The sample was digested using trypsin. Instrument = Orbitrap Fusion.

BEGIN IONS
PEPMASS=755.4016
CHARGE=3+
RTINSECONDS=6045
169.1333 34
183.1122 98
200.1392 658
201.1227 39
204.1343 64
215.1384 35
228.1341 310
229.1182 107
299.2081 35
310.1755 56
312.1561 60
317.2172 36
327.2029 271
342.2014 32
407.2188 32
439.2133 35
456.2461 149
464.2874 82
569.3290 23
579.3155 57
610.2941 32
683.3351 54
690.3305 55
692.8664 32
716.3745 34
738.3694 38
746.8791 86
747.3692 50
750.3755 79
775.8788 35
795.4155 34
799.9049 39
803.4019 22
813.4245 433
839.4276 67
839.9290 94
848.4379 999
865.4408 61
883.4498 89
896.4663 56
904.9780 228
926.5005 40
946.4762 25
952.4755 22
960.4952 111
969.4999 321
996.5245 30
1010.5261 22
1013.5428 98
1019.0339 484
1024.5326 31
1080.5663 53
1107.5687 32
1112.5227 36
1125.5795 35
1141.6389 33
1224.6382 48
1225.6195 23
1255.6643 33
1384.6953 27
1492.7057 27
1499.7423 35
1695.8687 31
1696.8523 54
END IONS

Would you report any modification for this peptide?
Nope.

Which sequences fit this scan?
NLVEIPVDENKSIPHDFIGK
Confidence: 99%

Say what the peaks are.
SI-H2O internal = 183.1122 | a2 = 200.1392 | SI internal = 201.1227 | y2 = 204.1343 | b2 = 228.1341 | VE internal = 229.1182 | a3 = 299.2081 | b3-NH3 = 310.1755 | PVD internal = 312.1561 | y3 = 317.2172 | b3 = 327.2029 | LVE internal = 342.2014 | y7++ = 407.2188 | b4-NH3 = 439.2133 | b4 = 456.2461 | y4 = 464.2874 | b5 = 569.3290 | y5 = 579.3155 | PHDFI internal = 610.2941 | PVDENK internal = 683.3351 | y12++ = 692.8664 | y6 = 716.3745 | y13++ = 750.3755 | y7-H2O = 795.4155 | y14++ = 799.9049 | y7 = 813.4245 | y15-H2O++ = 839.4276 | y15-NH3++ = 839.9290 | y15++ = 848.4379 | y16-NH3++ = 896.4663 | y16++ = 904.9780 | y8 = 926.5005 | y17-H2O++ = 960.4952 | y17++ = 969.4999 | y9-NH3 = 996.5245 | y18-NH3++ = 1010.5261 | y9 = 1013.5428 | y18++ = 1019.0339 | y10 = 1141.6389 | y11 = 1255.6643 | y13 = 1499.7423 | y15 = 1695.8687

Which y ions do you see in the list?
y2, y3, y4, y5, y6, y7, y8, y9, y10, y11, y12, y13, y14, y15, y16, y17 and y18.

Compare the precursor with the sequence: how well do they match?
The calculated m/z equals 755.4022; accordingly, the error equals -0.8 ppm.

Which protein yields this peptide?
Small ribosomal subunit protein uS5 (rpsE, A0A3E2V8H6, Enterocloster citroniae), residues 72 to 91; it is shared, with other genes numbering 1.

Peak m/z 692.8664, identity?
mz=692.8664; ion=y12++; description=the last 12 residues (ENKSIPHDFIGK), charge 2+